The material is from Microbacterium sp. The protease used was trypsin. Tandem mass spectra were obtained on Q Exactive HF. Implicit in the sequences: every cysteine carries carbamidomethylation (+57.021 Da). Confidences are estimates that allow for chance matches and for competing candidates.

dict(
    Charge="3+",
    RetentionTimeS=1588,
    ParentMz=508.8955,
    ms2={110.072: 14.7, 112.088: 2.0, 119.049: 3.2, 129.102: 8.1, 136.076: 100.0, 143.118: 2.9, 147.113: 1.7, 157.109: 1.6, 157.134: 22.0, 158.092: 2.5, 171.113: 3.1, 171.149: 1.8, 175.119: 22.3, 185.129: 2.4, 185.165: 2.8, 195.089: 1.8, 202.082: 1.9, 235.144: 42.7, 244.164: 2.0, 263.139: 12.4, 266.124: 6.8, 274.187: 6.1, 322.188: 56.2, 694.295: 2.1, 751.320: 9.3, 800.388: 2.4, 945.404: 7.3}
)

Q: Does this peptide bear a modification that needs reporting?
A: Reportable modification: yes; oxidation on M5.

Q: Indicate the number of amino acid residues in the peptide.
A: 13 residues long.

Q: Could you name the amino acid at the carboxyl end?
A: It is arginine (R).

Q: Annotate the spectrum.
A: {"y1": 175.12, "y2": 322.19, "y5": 694.30, "y6": 751.32, "y8": 945.40, "b2": 263.14, "y1-H2O": 157.11, "y1-NH3": 158.09, "a2": 235.14, "internal VA-CO": 143.12, "internal VA": 171.11, "internal GH": 195.09, "imm. H": 110.07, "imm. R-NH3": 112.09, "imm. Y": 136.08}

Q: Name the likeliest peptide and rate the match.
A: YVVAM(ox)GHGCPDFR
Confidence in the match: 99%